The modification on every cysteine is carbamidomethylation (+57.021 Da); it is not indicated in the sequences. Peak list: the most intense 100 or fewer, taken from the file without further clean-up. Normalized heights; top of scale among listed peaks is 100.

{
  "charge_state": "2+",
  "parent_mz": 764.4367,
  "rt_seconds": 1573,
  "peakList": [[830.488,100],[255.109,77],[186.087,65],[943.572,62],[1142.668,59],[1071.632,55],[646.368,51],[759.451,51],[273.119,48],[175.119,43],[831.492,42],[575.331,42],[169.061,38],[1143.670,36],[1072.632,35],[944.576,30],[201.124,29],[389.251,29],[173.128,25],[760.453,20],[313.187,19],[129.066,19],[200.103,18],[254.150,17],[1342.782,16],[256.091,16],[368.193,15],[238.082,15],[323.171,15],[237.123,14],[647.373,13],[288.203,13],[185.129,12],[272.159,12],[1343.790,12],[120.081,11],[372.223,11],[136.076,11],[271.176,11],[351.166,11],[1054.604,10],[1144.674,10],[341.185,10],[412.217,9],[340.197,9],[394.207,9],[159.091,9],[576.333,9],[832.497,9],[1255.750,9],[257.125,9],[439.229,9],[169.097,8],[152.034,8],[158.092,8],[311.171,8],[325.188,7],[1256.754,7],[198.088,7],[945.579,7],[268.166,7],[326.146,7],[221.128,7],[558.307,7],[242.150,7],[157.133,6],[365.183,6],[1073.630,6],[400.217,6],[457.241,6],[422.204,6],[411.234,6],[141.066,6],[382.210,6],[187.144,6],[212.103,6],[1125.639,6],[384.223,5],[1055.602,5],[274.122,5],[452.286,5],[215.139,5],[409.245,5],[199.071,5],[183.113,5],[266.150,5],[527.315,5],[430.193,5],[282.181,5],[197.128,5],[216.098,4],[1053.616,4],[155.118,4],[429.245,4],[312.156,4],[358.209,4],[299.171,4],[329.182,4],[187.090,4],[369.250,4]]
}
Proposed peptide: GQSLAQLALAWTLR
Posterior probability: 99%
Alternatives: none in contention
Chemical formula: C69H114N20O19
Error: +1.3 ppm
Measured neutral mass: 1526.859 Da
Fragment annotation: 175.119 -> y1, 288.203 -> y2, 389.251 -> y3, 575.331 -> y4, 646.368 -> y5, 759.451 -> y6, 830.488 -> y7, 943.572 -> y8, 1071.632 -> y9, 1142.668 -> y10, 1255.750 -> y11, 1342.782 -> y12, 186.087 -> b2, 273.119 -> b3, 457.241 -> b5, 271.176 -> y2-NH3, 372.223 -> y3-NH3, 558.307 -> y4-NH3, 1053.616 -> y9-H2O, 1054.604 -> y9-NH3, 527.315 -> y9-H2O^2+, 1125.639 -> y10-NH3, 169.061 -> b2-NH3, 255.109 -> b3-H2O, 256.091 -> b3-NH3, 368.193 -> b4-H2O, 439.229 -> b5-H2O, 158.092 -> a2, 429.245 -> a5, 157.133 -> int(LA-CO), 173.128 -> int(SL-CO), 183.113 -> int(SL-H2O), 185.129 -> int(LA), 187.144 -> int(TL-CO), 197.128 -> int(TL-H2O), 198.088 -> int(QS-H2O), 200.103 -> int(AQ), 201.124 -> int(SL), 215.139 -> int(TL), 216.098 -> int(QS), 242.150 -> int(QL), 254.150 -> int(SLA-H2O), 272.159 -> int(SLA), 311.171 -> int(QSL-H2O), 313.187 -> int(LAQ), 329.182 -> int(QSL), 369.250 -> int(LALA), 384.223 -> int(AQLA), 400.217 -> int(QSLA), 159.091 -> imm(W), 187.090 -> b2 iso1, 274.122 -> b3 iso1, 576.333 -> y4 iso1, 647.373 -> y5 iso1, 760.453 -> y6 iso1, 831.492 -> y7 iso1, 832.497 -> y7 iso2, 944.576 -> y8 iso1, 945.579 -> y8 iso2, 1055.602 -> y9-NH3 iso1, 1072.632 -> y9 iso1, 1073.630 -> y9 iso2, 1143.670 -> y10 iso1, 1144.674 -> y10 iso2, 1256.754 -> y11 iso1, 1343.790 -> y12 iso1

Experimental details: The protease used was trypsin. Peptides were fragmented with HCD and the spectra were recorded on Q Exactive.